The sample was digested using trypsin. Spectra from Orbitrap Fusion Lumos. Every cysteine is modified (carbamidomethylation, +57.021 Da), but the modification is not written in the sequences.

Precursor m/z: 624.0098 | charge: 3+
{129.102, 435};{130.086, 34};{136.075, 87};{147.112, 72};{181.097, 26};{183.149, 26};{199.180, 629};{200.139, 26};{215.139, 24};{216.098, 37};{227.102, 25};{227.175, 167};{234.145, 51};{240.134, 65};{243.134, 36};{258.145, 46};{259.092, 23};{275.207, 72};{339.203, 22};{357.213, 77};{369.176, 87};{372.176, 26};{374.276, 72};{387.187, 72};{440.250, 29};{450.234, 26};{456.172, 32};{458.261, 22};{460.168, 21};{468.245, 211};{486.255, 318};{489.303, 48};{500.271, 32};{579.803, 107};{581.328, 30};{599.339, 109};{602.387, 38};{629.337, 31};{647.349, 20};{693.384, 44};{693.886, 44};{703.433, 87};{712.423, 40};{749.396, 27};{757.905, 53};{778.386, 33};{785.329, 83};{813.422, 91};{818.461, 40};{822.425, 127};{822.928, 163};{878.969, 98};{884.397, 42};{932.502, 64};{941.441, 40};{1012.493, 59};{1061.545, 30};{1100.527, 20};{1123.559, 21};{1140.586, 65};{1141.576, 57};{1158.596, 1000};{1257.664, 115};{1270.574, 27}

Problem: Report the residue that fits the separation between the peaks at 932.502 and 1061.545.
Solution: The peaks are 129.043 apart, matching glutamate (E) with residue mass 129.043.

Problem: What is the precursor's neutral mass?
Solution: 1869.008 Da, obtained as 3 × (m/z − 1.00728).

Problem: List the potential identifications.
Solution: IIEEKVPENDTLDVKK [0.99]

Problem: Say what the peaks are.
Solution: 129.102 = y1-H2O, 130.086 = y1-NH3, 147.112 = y1, 199.180 = a2, 215.139 = internal TL, 227.102 = internal PE, 227.175 = b2, 240.134 = internal EK-H2O, 243.134 = internal IE, 258.145 = internal EK, 259.092 = internal EE, 275.207 = y2, 339.203 = internal EKV-H2O, 357.213 = internal EKV, 369.176 = internal EEK-H2O, 372.176 = internal IEE, 374.276 = y3, 387.187 = internal EEK, 456.172 = internal PEND, 460.168 = internal ENDT, 486.255 = internal EEKV, 489.303 = y4, 500.271 = internal IEEK, 579.803 = y10++, 602.387 = y5, 629.337 = y11++, 693.384 = y12++, 693.886 = y12++ isotope, 703.433 = y6, 712.423 = b6, 749.396 = y13-NH3++, 757.905 = y13++, 813.422 = y14-H2O++, 818.461 = y7, 822.425 = y14++, 822.928 = y14++ isotope, 878.969 = y15++, 932.502 = y8, 1061.545 = y9, 1140.586 = y10-H2O, 1141.576 = y10-NH3, 1158.596 = y10, 1257.664 = y11
Looks chimeric with: RVEVYMYASK, charge 2, m/z 623.32; its peaks: 234.145 = y2, 468.245 = y4, 647.349 = b5, 778.386 = b6, 1012.493 = b8